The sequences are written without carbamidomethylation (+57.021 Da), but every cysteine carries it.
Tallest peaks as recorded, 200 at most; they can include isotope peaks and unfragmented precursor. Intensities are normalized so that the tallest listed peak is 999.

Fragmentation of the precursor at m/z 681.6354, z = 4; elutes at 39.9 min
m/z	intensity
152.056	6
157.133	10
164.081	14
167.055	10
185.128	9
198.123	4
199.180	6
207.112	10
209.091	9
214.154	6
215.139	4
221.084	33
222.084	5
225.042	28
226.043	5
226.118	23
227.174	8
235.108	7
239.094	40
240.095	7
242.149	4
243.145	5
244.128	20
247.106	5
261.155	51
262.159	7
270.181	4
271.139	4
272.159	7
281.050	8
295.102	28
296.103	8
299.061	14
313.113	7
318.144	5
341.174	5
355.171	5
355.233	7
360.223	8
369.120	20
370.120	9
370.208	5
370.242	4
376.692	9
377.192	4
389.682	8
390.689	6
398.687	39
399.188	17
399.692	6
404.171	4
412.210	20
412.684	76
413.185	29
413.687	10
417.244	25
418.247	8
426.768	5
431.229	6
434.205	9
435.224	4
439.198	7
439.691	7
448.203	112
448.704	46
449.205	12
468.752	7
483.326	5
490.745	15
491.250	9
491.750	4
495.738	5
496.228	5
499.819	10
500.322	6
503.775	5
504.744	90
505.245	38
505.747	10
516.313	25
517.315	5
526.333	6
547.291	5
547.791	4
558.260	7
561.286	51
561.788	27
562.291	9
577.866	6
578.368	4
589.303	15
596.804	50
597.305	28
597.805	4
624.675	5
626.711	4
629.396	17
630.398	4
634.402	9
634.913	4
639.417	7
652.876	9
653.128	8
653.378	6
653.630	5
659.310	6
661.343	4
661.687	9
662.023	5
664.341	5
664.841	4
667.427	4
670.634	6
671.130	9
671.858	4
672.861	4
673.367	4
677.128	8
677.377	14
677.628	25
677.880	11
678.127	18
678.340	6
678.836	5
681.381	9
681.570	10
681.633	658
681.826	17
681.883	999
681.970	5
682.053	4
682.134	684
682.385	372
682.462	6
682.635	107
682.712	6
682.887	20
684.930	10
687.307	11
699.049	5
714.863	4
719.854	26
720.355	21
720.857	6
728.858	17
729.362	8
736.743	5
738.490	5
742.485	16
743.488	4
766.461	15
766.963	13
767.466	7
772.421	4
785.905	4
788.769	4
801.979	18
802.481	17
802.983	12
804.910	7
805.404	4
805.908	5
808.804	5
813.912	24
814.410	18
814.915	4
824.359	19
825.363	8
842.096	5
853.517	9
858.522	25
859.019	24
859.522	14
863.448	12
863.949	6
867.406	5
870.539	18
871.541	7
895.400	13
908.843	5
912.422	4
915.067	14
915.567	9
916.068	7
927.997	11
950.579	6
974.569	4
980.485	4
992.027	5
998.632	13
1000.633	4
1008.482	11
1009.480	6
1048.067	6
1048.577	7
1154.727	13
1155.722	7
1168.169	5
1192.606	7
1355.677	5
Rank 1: N[+0.9840]GQTREHALLAYTLGVKQLIVGVNK
How sure: probable, 90%
Modifications: deamidation on N1
Calculated mass: 2722.5130 Da
Intensity explained: 84%
Measured neutral mass: 2722.512 Da
Peak identities:
157.133 → internal AL-CO
185.128 → internal AL
199.180 → internal LL-CO
207.112 → internal AY-CO
214.154 → internal QL-CO
215.139 → internal TL
227.174 → internal LL
235.108 → internal AY
242.149 → internal QL
243.145 → y2-H2O
244.128 → y2-NH3
261.155 → y2
262.159 → y2 M+1
270.181 → internal LGV
271.139 → internal GVN
272.159 → internal TLG
355.233 → internal QLI
360.223 → y3
370.208 → internal VGVN
370.242 → internal KQL
404.171 → b7-NH3++
412.684 → b7++
413.185 → b7++ M+1
413.687 → b7++ M+2
417.244 → y4
418.247 → y4 M+1
435.224 → internal YTLG
439.198 → b8-H2O++
439.691 → b8-NH3++
448.203 → b8++
448.704 → b8++ M+1
449.205 → b8++ M+2
483.326 → internal KQLI
495.738 → b9-H2O++
496.228 → b9-NH3++
499.819 → y9++
500.322 → y9++ M+1
504.744 → b9++
505.245 → b9++ M+1
505.747 → b9++ M+2
516.313 → y5
517.315 → y5 M+1
558.260 → b5
561.286 → b10++
561.788 → b10++ M+1
562.291 → b10++ M+2
577.866 → y11++
578.368 → y11++ M+1
596.804 → b11++
597.305 → b11++ M+1
597.805 → b11++ M+2
629.396 → y6
630.398 → y6 M+1
634.402 → y12++
652.876 → y24++++
653.128 → y24++++ M+1
653.378 → y24++++ M+2
653.630 → y24++++ M+3
659.310 → a6
677.128 → precursor-H2O++++
677.377 → precursor-NH3++++
677.628 → precursor-NH3++++ M+1
677.880 → precursor-NH3++++ M+2
678.127 → precursor-NH3++++ M+3
678.340 → b12++
678.836 → b12++ M+1
681.633 → precursor++++
681.883 → precursor++++ M+1
682.134 → precursor++++ M+2
682.385 → precursor++++ M+3
684.930 → y13++
687.307 → b6
699.049 → b19+++
719.854 → b13-H2O++
720.355 → b13-H2O++ M+1
720.857 → b13-H2O++ M+2
728.858 → b13++
729.362 → b13++ M+1
736.743 → b20+++
742.485 → y7
743.488 → y7 M+1
766.461 → y14++
766.963 → y14++ M+1
767.466 → y14++ M+2
788.769 → b22+++
801.979 → y15++
802.481 → y15++ M+1
802.983 → y15++ M+2
804.910 → b15-H2O++
805.404 → b15-H2O++ M+1
805.908 → b15-H2O++ M+2
813.912 → b15++
814.410 → b15++ M+1
814.915 → b15++ M+2
824.359 → b7
825.363 → b7 M+1
853.517 → y8-NH3
858.522 → y16++
859.019 → y16++ M+1
859.522 → y16++ M+2
863.448 → b16++
863.949 → b16++ M+1
867.406 → a8
870.539 → y8
871.541 → y8 M+1
895.400 → b8
915.067 → y17++
915.567 → y17++ M+1
916.068 → y17++ M+2
950.579 → y18++
980.485 → a9
998.632 → y9
1008.482 → b9
1009.480 → b9 M+1
1048.067 → b19++
1048.577 → b19++ M+1
1154.727 → y11
1155.722 → y11 M+1
1192.606 → b11
1355.677 → b12

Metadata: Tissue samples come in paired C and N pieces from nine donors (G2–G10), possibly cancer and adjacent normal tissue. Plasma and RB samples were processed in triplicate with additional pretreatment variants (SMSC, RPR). The protease here was trypsin. Which fragmentation method? HCD.